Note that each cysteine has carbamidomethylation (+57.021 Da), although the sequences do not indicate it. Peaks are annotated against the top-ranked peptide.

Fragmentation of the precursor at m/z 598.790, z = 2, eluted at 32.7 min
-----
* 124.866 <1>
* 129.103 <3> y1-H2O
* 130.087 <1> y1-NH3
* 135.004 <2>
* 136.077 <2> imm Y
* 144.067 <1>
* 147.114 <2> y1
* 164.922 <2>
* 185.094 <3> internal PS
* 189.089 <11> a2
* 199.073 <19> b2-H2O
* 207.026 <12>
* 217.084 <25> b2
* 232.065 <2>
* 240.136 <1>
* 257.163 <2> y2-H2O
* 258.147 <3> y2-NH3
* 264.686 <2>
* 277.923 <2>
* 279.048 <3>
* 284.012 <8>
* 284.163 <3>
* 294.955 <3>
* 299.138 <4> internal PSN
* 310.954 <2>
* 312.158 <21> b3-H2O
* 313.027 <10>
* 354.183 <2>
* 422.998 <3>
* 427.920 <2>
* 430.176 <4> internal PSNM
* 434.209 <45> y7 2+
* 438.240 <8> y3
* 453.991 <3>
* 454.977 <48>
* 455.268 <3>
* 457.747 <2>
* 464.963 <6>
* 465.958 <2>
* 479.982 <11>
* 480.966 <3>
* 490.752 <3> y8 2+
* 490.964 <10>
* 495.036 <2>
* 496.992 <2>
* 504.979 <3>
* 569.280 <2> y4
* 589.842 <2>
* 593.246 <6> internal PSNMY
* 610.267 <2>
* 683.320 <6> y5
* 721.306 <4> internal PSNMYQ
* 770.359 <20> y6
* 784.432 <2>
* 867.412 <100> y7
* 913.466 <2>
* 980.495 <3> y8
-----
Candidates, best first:
* DTLPSNMYQK 99%
Modifications: none | Chemical formula: C51H81N13O18S | Calculated mass: 1195.5543 Da | Explained intensity: 64% | Backbone bonds with an ion: 7 of 9 | From protein: CREB3 regulatory factor (CREBRF, Q8IUR6) | Protein positions: 458-467 | Protein's organism: Homo sapiens | Neutral mass: 1195.565 Da

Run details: The sample was taken from Homo sapiens. Protease for the digest: trypsin. Ion dissociation was performed by HCD.